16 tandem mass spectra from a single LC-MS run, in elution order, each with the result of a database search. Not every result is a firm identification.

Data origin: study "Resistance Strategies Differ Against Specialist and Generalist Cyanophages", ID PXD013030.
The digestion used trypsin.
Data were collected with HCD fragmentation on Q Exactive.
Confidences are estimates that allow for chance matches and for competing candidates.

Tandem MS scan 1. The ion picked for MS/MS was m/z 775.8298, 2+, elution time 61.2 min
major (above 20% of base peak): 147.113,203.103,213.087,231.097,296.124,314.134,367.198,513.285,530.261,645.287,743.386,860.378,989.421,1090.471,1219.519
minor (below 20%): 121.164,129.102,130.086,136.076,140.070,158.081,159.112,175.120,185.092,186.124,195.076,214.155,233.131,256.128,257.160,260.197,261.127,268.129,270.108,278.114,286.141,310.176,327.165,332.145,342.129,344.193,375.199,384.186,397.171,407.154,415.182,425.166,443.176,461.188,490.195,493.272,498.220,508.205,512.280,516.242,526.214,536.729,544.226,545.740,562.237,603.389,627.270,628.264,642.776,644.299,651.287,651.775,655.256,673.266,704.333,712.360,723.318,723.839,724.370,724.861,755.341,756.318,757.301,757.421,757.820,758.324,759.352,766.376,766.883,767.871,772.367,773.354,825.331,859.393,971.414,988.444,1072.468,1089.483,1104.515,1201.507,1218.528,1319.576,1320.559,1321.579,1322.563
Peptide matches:
  ETTETESQN(+0.98)YGYK (confidence 0.98)
Annotated peaks:
- 129.102: y1-H2O
- 130.086: y1-NH3
- 136.076: Imm-Y
- 147.113: y1
- 203.103: a2
- 213.087: b2-H2O
- 231.097: b2
- 310.176: y2
- 314.134: b3-H2O
- 332.145: b3
- 367.198: y3
- 407.154: QN(+0.98)Y internal
- 443.176: b4-H2O
- 461.188: b4
- 530.261: y4
- 536.729: y9-H2O²⁺
- 544.226: b5-H2O
- 545.740: y9²⁺
- 562.237: b5
- 628.264: y5-NH3
- 645.287: y5
- 651.775: y11-H2O²⁺
- 673.266: b6-H2O
- 756.318: y6-NH3
- 773.354: y6
- 860.378: y7
- 971.414: y8-H2O
- 989.421: y8
- 1072.468: y9-H2O
- 1090.471: y9
- 1201.507: y10-H2O
- 1219.519: y10
- 1320.559: y11

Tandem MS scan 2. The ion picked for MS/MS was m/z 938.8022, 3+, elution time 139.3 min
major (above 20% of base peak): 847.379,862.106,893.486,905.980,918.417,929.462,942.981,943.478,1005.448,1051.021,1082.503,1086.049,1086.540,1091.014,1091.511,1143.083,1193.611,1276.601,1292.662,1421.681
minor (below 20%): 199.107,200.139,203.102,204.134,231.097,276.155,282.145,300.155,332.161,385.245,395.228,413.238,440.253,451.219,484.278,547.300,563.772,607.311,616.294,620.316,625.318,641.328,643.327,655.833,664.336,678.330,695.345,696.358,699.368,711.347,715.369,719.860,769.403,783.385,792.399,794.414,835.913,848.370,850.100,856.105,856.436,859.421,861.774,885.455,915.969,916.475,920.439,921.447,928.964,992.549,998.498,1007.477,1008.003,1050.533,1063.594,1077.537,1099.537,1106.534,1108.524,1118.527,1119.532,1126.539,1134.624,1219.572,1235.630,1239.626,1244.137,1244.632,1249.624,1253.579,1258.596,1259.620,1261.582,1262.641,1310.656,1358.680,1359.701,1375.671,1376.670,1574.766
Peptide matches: none found

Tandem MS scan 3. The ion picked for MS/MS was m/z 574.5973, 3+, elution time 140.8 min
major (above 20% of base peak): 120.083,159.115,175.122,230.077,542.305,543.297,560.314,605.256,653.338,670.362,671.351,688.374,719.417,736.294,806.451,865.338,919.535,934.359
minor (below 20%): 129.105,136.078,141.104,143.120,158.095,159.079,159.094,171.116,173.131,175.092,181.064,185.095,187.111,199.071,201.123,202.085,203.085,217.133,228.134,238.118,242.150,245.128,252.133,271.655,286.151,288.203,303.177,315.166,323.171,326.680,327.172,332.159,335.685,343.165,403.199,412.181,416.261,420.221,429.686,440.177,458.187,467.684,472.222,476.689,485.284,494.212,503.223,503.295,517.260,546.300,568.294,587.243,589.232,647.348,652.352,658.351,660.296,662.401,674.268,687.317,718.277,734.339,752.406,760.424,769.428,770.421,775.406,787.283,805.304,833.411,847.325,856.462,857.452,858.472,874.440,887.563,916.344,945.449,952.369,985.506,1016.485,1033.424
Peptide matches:
  FPSASDMESVQ(-17.03)GSIQR (confidence 0.70)
Annotated peaks:
- 120.083: Imm-F
- 158.095: y1-NH3
- 175.122: y1
- 201.123: SI internal
- 217.133: a2
- 242.150: IQ internal
- 245.128: b2
- 271.655: y5-H2O²⁺
- 286.151: y2-NH3
- 303.177: y2
- 327.172: y6-H2O²⁺
- 332.159: b3
- 403.199: b4
- 416.261: y3
- 420.221: y8-H2O²⁺
- 458.187: PSASD internal
- 472.222: b5-H2O
- 485.284: y4-H2O
- 503.295: y4
- 542.305: y5-H2O
- 543.297: y5-NH3
- 560.314: y5
- 587.243: b6-H2O
- 589.232: PSASDM internal
- 605.256: b6
- 653.338: y6-H2O
- 660.296: y12²⁺
- 671.351: y6
- 718.277: b7-H2O
- 736.294: b7
- 752.406: y7-H2O
- 770.421: y7
- 847.325: b8-H2O
- 857.452: y8
- 865.338: b8
- 934.359: b9-H2O
- 952.369: b9
- 1033.424: b10-H2O

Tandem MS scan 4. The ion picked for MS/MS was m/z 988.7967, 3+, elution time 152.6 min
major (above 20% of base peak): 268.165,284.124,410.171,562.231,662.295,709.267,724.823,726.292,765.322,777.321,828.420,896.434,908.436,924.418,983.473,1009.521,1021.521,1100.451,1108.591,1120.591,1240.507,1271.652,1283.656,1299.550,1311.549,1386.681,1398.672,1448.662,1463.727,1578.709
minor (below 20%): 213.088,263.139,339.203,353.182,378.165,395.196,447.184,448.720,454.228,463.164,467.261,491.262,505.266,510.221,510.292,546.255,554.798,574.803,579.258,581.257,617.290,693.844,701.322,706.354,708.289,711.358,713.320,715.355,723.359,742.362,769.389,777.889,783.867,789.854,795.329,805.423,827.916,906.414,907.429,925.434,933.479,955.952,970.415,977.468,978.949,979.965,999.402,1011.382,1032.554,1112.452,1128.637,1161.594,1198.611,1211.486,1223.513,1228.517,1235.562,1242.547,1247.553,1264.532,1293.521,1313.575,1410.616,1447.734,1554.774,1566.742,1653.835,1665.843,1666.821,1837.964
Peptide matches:
  ALGGHFQGQLVYDPAVAQTS(+27.99)EWADM(+15.99)TK (confidence 0.40)
  ALGGHFQGQLVYDPAVAQT(+27.99)SEWADM(+15.99)TK (confidence 0.25)
The fragments leave the site open.
Annotated peaks for the leading candidate:
- 268.165: PAV internal
- 284.124: DPA internal
- 339.203: PAVA internal
- 378.165: y3-NH3
- 395.196: y3
- 447.184: YDPA internal
- 448.720: b9²⁺
- 467.261: PAVAQ internal
- 505.266: b10²⁺
- 510.221: y4
- 554.798: b11²⁺
- 581.257: y5
- 693.844: b13²⁺
- 711.358: b7
- 742.362: b14²⁺
- 777.889: b15²⁺
- 789.854: y14²⁺
- 896.434: b9
- 1009.521: b10
- 1108.591: b11
- 1112.452: y9
- 1240.507: y10
- 1247.553: y11-CH4SO
- 1271.652: b12
- 1293.521: y11-H2O
- 1311.549: y11
- 1386.681: b13
- 1410.616: y12
- 1554.774: b15
- 1578.709: y14
- 1653.835: b16

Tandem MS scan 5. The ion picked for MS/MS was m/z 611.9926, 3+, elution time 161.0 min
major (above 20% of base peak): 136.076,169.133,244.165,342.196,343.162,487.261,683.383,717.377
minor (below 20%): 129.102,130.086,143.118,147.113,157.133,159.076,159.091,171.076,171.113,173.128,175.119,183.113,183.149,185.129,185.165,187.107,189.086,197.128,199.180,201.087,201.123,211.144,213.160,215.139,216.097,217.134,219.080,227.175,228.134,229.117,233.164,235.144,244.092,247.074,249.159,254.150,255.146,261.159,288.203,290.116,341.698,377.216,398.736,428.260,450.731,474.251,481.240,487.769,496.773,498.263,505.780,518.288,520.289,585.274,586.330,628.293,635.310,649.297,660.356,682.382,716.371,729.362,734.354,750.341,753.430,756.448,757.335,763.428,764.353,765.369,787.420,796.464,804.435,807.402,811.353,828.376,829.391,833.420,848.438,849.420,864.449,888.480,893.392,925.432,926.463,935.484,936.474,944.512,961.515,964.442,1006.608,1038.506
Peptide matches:
  (+57.02)-GEVLGDEAPLIPVGASPR (confidence 0.65)
  GE(+57.02)VLGDEAPLIPVGASPR (confidence 0.05)
The fragments leave the site open.
Annotated peaks for the leading candidate:
- 175.119: y1
- 216.097: a2
- 228.134: VGA internal
- 244.092: b2
- 254.150: PVG internal
- 255.146: y2-NH3
- 342.196: y7²⁺
- 343.162: b3
- 398.736: y8²⁺
- 487.261: y5
- 586.330: y6
- 628.293: b6
- 683.383: y7
- 757.335: b7
- 796.464: y8
- 828.376: b8
- 925.432: b9
- 1006.608: y10
- 1038.506: b10

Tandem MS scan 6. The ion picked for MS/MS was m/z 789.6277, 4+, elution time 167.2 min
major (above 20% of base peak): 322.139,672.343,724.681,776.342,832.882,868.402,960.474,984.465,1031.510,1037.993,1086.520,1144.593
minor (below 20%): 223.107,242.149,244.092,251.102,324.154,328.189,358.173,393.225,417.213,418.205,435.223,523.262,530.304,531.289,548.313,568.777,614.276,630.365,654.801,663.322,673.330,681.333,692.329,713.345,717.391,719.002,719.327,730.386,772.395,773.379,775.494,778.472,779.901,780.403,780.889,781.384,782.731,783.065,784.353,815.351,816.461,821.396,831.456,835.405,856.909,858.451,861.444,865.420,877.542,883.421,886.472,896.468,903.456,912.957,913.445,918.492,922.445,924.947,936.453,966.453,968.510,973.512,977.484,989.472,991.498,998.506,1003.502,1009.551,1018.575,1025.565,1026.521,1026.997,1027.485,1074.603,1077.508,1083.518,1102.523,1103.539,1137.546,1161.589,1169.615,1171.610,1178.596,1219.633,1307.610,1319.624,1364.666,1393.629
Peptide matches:
  YKEN(+0.98)FTVTPPEIALNEGDDRINDGQYR (confidence 0.90)
Annotated peaks:
- 324.154: PPE internal
- 523.262: y4
- 568.777: y9²⁺
- 654.801: y11²⁺
- 692.329: y18³⁺
- 719.327: y12²⁺
- 724.681: y19³⁺
- 776.342: y13²⁺
- 784.353: b6
- 832.882: y14²⁺
- 865.420: y7
- 868.402: y15²⁺
- 883.421: b7
- 924.947: y16²⁺
- 966.453: b8-H2O
- 984.465: b8
- 989.472: y17²⁺
- 1003.502: y8-H2O
- 1037.993: y18²⁺
- 1077.508: y19-H2O²⁺
- 1086.520: y19²⁺
- 1307.610: b11

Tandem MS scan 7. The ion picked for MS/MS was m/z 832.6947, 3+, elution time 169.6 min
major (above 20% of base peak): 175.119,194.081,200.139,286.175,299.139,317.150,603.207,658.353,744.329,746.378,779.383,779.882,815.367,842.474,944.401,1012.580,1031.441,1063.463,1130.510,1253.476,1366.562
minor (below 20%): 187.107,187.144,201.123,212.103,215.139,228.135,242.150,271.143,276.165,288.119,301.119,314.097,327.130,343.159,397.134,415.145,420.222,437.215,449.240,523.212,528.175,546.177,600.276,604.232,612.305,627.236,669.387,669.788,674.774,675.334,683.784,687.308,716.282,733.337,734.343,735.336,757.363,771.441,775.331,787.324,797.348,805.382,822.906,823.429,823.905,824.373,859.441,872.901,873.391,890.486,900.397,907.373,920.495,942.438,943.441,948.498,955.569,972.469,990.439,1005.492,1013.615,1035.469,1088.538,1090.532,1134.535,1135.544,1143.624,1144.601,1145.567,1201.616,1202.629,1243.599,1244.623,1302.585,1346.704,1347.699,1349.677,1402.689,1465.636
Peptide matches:
  KM(+15.99)ETTQGDC(+57.02)S(+27.99)ALVSEAGSYFDR (confidence 0.85)
Annotated peaks:
- 175.119: y1
- 288.119: SEA internal
- 437.215: y3
- 600.276: y4
- 627.236: b11²⁺
- 674.774: b12-H2O²⁺
- 683.784: b12²⁺
- 687.308: y5
- 735.336: b6
- 744.329: y6
- 775.331: b7-NH3
- 797.348: y7-H2O
- 815.367: y7
- 907.373: b8
- 944.401: y8
- 1031.441: y9
- 1130.510: y10
- 1243.599: y11
- 1253.476: b11
- 1366.562: b12
- 1465.636: b13

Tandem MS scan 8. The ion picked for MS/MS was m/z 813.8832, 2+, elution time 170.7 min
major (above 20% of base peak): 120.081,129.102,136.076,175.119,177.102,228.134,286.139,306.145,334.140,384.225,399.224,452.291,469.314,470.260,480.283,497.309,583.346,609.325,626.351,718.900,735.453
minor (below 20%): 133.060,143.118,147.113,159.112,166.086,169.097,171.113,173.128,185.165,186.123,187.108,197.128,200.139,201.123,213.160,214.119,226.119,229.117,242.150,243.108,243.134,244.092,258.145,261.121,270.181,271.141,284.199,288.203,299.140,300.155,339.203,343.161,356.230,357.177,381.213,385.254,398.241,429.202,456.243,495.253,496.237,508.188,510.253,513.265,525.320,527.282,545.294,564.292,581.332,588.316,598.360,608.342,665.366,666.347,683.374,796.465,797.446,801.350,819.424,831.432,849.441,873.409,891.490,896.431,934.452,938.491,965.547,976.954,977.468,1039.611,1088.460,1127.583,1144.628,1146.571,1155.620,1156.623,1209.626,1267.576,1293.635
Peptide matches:
  (+57.02)-FEFDTVDKLDVQN (confidence 0.65)
  FE(+57.02)FDTVDKLDVQN (confidence 0.05)
The fragments leave the site open.
Annotated peaks for the leading candidate:
- 120.081: Imm-F
- 133.060: y1
- 177.102: a1
- 243.108: y2-H2O
- 244.092: y2-NH3
- 261.121: y2
- 306.145: a2
- 334.140: b2
- 343.161: y3-NH3
- 831.432: y7
- 1146.571: y10
- 1267.576: b10
- 1293.635: y11

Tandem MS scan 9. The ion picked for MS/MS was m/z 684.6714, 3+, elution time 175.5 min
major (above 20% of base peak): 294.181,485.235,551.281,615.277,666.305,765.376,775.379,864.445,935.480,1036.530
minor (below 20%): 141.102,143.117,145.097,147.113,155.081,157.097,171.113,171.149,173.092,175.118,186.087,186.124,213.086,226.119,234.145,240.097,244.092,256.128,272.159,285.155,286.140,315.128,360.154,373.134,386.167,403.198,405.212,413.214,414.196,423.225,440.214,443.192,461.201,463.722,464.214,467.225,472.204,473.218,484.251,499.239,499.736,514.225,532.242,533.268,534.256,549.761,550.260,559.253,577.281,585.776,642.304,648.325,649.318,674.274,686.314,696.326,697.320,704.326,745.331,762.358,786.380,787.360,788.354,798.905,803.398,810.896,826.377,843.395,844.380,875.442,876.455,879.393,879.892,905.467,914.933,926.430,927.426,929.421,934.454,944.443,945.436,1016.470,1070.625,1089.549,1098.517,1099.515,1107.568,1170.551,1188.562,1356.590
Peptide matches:
  VGQQ(+0.98)APDFTATAVVDQEFK (confidence 0.45)
  VGQ(+0.98)QAPDFTATAVVDQEFK (confidence 0.40)
  VGQQAPDFTATAVVDQEFK as its M+1 isotope (confidence 0.10)
Annotated peaks for the leading candidate:
- 143.117: AV-CO internal
- 145.097: TA-CO internal
- 147.113: y1
- 155.081: TA-H2O internal
- 157.097: b2
- 171.113: AV internal
- 173.092: TA internal
- 186.087: GQ internal
- 213.086: PD internal
- 244.092: DQ internal
- 272.159: TAV internal
- 285.155: b3
- 294.181: y2
- 315.128: GQQ(+0.98) internal
- 360.154: PDF internal
- 373.134: DQE internal
- 386.167: GQQ(+0.98)A internal
- 405.212: y3-H2O
- 414.196: b4
- 423.225: y3
- 461.201: PDFT internal
- 467.225: b5-H2O
- 472.204: VDQE internal
- 485.235: b5
- 532.242: PDFTA internal
- 533.268: y4-H2O
- 534.256: y4-NH3
- 551.281: y4
- 666.305: y5
- 697.320: b7
- 765.376: y6
- 775.379: y14-H2O²⁺
- 810.896: y15-H2O²⁺
- 826.377: b8-H2O
- 844.380: b8
- 864.445: y7
- 927.426: b9-H2O
- 935.480: y8
- 945.436: b9
- 1016.470: b10
- 1036.530: y9
- 1089.549: y10-H2O
- 1099.515: b11-H2O
- 1107.568: y10
- 1170.551: b12-H2O
- 1188.562: b12

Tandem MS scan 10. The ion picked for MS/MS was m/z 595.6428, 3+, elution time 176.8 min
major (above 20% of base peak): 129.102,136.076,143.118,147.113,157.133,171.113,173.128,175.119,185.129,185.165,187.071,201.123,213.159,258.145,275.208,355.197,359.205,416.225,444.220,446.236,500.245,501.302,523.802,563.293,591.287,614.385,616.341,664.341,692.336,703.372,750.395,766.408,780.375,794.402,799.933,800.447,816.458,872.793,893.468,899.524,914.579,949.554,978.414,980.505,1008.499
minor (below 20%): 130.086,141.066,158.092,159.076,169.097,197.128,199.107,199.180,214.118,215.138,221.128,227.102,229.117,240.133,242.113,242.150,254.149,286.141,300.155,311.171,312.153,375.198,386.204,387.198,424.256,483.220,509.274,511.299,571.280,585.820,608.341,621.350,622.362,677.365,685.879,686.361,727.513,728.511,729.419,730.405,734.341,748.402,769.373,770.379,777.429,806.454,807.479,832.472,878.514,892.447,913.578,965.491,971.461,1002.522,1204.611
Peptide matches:
  VPTPNVS(+27.99)AVDLTFGPSR (confidence 0.65)
Annotated peaks:
- 158.092: y1-NH3
- 175.119: y1
- 197.128: b2
- 242.113: GPS internal
- 286.141: VS(+27.99)A internal
- 311.171: PNV internal
- 359.205: y3
- 416.225: y4
- 509.274: b5
- 563.293: y5
- 608.341: b6
- 664.341: y6
- 766.408: a8
- 777.429: y7
- 794.402: b8
- 892.447: y8
- 893.468: b9
- 980.505: a10
- 1008.499: b10
- 1204.611: b12-H2O

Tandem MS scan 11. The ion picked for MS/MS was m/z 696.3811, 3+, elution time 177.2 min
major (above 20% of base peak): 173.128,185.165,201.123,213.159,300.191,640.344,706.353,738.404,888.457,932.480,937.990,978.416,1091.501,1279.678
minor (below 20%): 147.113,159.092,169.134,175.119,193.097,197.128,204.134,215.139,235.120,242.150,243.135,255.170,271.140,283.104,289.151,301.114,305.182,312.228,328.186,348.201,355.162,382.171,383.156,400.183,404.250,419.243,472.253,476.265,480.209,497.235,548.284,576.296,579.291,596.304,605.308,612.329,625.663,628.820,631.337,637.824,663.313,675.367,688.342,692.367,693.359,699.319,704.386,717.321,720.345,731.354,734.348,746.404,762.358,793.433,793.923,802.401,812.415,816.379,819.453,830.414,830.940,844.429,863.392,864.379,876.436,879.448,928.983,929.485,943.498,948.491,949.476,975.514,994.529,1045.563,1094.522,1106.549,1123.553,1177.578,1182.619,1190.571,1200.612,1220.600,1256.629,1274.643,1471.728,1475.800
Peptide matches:
  VLVN(+0.98)GQPVPHLWAVGDVTGK (confidence 0.99)
Annotated peaks:
- 147.113: y1
- 159.092: Imm-W
- 169.134: PV-CO internal
- 173.128: VT-CO internal
- 185.165: a2
- 197.128: PV internal
- 201.123: VT internal
- 204.134: y2
- 213.159: b2
- 235.120: PH internal
- 301.114: N(+0.98)GQ internal
- 305.182: y3
- 312.228: b3
- 328.186: LVN(+0.98) internal
- 348.201: PHL internal
- 400.183: VN(+0.98)GQ internal
- 404.250: y4
- 576.296: y6
- 612.329: b6
- 625.663: y18³⁺
- 631.337: y12-H2O²⁺
- 640.344: y12²⁺
- 675.367: y7
- 692.367: b7-NH3
- 704.386: PHLWAV internal
- 738.404: y14²⁺
- 746.404: y8
- 793.433: y15-H2O²⁺
- 793.923: y15-NH3²⁺
- 830.940: y16²⁺
- 879.448: y17-H2O²⁺
- 888.457: y17²⁺
- 928.983: y18-H2O²⁺
- 929.485: y18-NH3²⁺
- 932.480: y9
- 937.990: y18²⁺
- 994.529: y19²⁺
- 1045.563: y10
- 1182.619: y11
- 1279.678: y12
- 1475.800: y14

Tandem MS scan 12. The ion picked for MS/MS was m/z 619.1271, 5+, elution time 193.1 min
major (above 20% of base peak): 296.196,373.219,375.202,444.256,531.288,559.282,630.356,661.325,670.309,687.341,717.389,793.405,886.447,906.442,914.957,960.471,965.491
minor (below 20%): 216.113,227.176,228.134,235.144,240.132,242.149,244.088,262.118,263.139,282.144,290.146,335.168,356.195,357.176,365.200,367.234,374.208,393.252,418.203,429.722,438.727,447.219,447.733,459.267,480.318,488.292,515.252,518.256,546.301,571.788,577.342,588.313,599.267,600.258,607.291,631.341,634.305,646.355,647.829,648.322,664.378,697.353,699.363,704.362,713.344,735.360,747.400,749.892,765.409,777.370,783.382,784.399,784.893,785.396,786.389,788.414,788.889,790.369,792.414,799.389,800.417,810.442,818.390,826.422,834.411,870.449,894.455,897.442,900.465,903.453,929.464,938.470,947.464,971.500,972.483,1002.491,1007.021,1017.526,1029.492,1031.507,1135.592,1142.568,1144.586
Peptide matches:
  AIPVVPPSSTEALGWSFRPSPNLQDAPTR as its M+1 isotope (confidence 0.90)
Annotated peaks:
- 242.149: ALG internal
- 282.144: PPS internal
- 296.196: PVV internal
- 335.168: y6-H2O²⁺
- 356.195: y3-NH3
- 357.176: LQD internal
- 373.219: y3
- 393.252: PVVP internal
- 444.256: y4
- 480.318: b5
- 559.282: y5
- 599.267: PPSSTE internal
- 670.309: y6-NH3
- 687.341: y6
- 749.892: y13²⁺
- 784.399: y14-H2O²⁺
- 784.893: y14-NH3²⁺
- 785.396: y14-NH3²⁺ isotope
- 793.405: y14²⁺
- 886.447: y15²⁺
- 897.442: y8-NH3
- 906.442: y16-NH3²⁺
- 914.957: y16²⁺
- 971.500: y17²⁺
- 1007.021: y18²⁺

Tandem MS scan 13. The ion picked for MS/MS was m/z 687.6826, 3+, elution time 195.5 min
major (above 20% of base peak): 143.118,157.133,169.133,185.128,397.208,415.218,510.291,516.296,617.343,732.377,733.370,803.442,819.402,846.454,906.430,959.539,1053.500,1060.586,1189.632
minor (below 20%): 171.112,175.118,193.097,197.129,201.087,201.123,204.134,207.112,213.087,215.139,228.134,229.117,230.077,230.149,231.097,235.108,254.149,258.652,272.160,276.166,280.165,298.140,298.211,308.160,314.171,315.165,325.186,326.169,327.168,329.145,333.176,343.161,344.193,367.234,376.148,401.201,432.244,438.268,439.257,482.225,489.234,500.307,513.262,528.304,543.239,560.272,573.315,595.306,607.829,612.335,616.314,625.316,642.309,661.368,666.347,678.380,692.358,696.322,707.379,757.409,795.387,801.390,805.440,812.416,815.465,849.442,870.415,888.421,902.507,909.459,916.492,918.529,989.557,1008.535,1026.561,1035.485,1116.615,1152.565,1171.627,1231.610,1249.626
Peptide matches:
  GIVN(+0.98)NLAEPVFSSDTPMIR (confidence 0.75)
  GIVNN(+0.98)LAEPVFSSDTPMIR (confidence 0.20)
The fragments leave the site open.
Annotated peaks for the leading candidate:
- 143.118: a2
- 171.112: b2
- 175.118: y1
- 258.652: y4²⁺
- 298.140: AEP internal
- 308.160: EPV-H2O internal
- 314.171: LAE internal
- 326.169: EPV internal
- 329.145: VN(+0.98)N internal
- 343.161: N(+0.98)NL internal
- 397.208: AEPV internal
- 401.201: y7-H2O²⁺
- 482.225: b5-NH3
- 516.296: y4
- 595.306: b6-NH3
- 612.335: b6
- 616.314: y11-H2O²⁺
- 617.343: y5
- 625.316: y11²⁺
- 666.347: b7-NH3
- 732.377: y6
- 795.387: b8-NH3
- 801.390: y7-H2O
- 812.416: b8
- 819.402: y7
- 888.421: y8-H2O
- 906.430: y8
- 909.459: b9
- 1008.535: b10
- 1035.485: y9-H2O
- 1053.500: y9
- 1152.565: y10
- 1231.610: y11-H2O
- 1249.626: y11

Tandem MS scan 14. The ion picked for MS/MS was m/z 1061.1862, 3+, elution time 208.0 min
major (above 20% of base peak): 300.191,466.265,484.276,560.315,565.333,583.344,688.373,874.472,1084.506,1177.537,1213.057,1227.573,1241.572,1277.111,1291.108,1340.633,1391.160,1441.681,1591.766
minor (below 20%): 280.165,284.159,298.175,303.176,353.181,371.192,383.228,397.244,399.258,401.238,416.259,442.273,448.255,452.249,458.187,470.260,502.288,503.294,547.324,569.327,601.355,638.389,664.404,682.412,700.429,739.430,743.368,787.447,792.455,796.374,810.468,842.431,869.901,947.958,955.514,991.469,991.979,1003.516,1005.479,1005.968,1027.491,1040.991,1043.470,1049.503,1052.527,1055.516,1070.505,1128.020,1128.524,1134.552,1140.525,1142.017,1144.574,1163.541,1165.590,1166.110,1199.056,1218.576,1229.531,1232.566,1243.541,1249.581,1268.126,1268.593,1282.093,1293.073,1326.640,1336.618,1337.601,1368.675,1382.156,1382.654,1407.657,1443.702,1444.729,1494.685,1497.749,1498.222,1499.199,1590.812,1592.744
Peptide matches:
  SVITTVVGAADSAS(+27.99)RFPSASDMESVQGSIQR (confidence 0.75)
  SVITTVVGAADS(+27.99)ASRFPSASDMESVQGSIQR (confidence 0.10)
The fragments leave the site open.
Annotated peaks for the leading candidate:
- 300.191: b3
- 303.176: y2
- 383.228: b4-H2O
- 401.238: b4
- 416.259: y3
- 458.187: PSASD internal
- 484.276: b5-H2O
- 502.288: b5
- 503.294: y4
- 560.315: y5
- 583.344: b6-H2O
- 601.355: b6
- 682.412: b7-H2O
- 688.373: y6
- 700.429: b7
- 739.430: b8-H2O
- 787.447: y7
- 796.374: y15²⁺
- 810.468: b9-H2O
- 869.901: y16²⁺
- 874.472: y8
- 947.958: y17²⁺
- 1003.516: y9
- 1005.479: y18²⁺
- 1040.991: y19²⁺
- 1055.516: p-NH3³⁺
- 1084.506: y20²⁺
- 1134.552: y10
- 1142.017: y21²⁺
- 1177.537: y22²⁺
- 1213.057: y23²⁺
- 1232.566: y11-NH3
- 1241.572: y24²⁺
- 1249.581: y11
- 1282.093: y25-H2O²⁺
- 1291.108: y25²⁺
- 1336.618: y12
- 1340.633: y26²⁺
- 1382.156: y27-H2O²⁺
- 1382.654: y27-NH3²⁺
- 1391.160: y27²⁺
- 1407.657: y13
- 1441.681: y28²⁺
- 1494.685: y14
- 1498.222: y29²⁺
- 1590.812: b16

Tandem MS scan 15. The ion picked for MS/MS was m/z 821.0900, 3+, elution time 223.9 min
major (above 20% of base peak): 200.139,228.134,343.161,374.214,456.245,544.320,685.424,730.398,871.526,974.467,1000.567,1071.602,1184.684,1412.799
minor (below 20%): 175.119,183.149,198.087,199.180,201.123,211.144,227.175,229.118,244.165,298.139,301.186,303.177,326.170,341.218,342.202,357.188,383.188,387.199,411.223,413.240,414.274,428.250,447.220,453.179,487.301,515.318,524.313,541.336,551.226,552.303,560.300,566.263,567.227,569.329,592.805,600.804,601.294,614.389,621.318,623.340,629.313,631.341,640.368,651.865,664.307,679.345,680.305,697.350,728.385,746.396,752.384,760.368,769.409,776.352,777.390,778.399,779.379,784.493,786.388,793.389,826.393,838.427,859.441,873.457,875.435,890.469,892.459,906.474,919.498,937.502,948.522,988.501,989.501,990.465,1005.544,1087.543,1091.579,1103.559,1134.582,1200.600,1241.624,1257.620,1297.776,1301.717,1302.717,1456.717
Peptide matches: not identified

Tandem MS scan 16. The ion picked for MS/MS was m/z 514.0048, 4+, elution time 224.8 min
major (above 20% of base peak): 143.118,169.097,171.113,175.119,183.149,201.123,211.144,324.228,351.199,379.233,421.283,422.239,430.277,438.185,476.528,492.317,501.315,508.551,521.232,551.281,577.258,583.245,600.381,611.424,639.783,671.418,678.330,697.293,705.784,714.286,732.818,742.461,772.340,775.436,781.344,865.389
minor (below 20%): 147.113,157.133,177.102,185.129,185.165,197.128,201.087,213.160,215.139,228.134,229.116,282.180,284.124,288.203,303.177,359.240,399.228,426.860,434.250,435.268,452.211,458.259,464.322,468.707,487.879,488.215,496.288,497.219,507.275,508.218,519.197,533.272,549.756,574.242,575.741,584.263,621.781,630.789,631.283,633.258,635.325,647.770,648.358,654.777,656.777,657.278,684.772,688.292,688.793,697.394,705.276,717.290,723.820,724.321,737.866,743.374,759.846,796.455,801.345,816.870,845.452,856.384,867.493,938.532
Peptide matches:
  IPIPAPADLGDLSGFEAGFK + a calcium ion in place of two protons (+37.947 Da) (site open) (confidence 0.90)
Annotated peaks:
- 143.118: LG-CO internal
- 147.113: y1
- 169.097: PA internal
- 171.113: LG internal
- 183.149: a2
- 201.087: EA internal
- 201.123: LS internal
- 211.144: b2
- 229.116: DL internal
- 282.180: IPA internal
- 284.124: PAD internal
- 324.228: b3
- 351.199: y3
- 379.233: PIPA internal
- 421.283: b4
- 422.239: y4
- 452.211: PAPAD internal
- 464.322: a5
- 492.317: b5
- 533.272: y5-H2O
- 551.281: y5
- 574.242: y11-H2O²⁺
- 583.245: y11²⁺
- 639.783: y12²⁺
- 688.292: y13-H2O²⁺
- 688.793: y13-NH3²⁺
- 697.293: y13²⁺
- 723.820: y14-H2O²⁺
- 724.321: y14-H2O²⁺ isotope
- 732.818: y14²⁺
- 772.340: y15-H2O²⁺
- 775.436: b8
- 781.344: y15²⁺
- 816.870: y16²⁺
- 856.384: y17-H2O²⁺
- 865.389: y17²⁺